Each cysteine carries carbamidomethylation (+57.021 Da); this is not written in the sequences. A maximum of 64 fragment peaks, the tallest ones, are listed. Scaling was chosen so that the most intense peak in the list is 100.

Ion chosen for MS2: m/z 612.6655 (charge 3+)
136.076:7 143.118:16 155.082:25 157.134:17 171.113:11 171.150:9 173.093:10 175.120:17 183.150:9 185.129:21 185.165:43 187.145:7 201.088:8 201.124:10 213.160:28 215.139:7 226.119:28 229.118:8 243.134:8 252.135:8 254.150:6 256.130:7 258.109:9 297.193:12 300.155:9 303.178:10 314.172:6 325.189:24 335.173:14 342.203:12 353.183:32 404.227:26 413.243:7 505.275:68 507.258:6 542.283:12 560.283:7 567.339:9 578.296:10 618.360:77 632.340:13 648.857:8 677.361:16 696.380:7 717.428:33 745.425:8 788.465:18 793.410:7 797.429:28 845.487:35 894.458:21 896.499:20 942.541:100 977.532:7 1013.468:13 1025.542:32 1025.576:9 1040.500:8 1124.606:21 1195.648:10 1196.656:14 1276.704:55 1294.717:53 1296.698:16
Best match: VLEAEPPGTPGAVLTTAGR
Confidence: 0.99
Modified residues: none
Elemental formula: C80H134N22O27
Monoisotopic mass: 1834.9789 Da
Share of listed intensity explained: 69%
Bonds covered: 14 of 18
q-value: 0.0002
Protein: PTS-dependent dihydroxyacetone kinase, ADP-binding subunit DhaL (dhaL, A0ABY3ZG24)
Protein positions: 55-73
Organism: Streptomyces rimosus
Observed mass: 1834.975 Da
Order not shown by the fragments: V1-L2, P6-G8, A17-G18
Ions assigned: {"143.118": "AV-CO internal", "155.082": "PG internal", "171.113": "AV internal", "173.093": "TA internal", "175.120": "y1", "185.165": "a2", "187.145": "LT-CO internal", "201.088": "EA internal", "213.160": "b2", "215.139": "LT internal", "226.119": "PGA internal", "243.134": "LE internal", "252.135": "PPG internal", "256.130": "PGT internal", "303.178": "y3", "314.172": "LEA internal", "325.189": "PGAV internal", "342.203": "b3", "353.183": "PPGT internal", "404.227": "y4", "413.243": "b4", "505.275": "y5", "507.258": "PPGTPG internal", "542.283": "b5", "618.360": "y6", "717.428": "y7", "788.465": "y8", "793.410": "b8", "845.487": "y9", "894.458": "b9", "942.541": "y10", "1025.576": "y11-H2O", "1276.704": "y14-H2O", "1294.717": "y14"}

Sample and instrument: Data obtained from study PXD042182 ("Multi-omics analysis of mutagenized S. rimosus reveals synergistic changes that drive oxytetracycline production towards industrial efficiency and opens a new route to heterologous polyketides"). The sample was taken from Streptomyces rimosus subsp. rimosus. Proteins were digested with trypsin. The mass spectrometer used for acquisition was Q Exactive HF. Where isotope peaks gave a fragment's charge, it was converted to its singly charged m/z.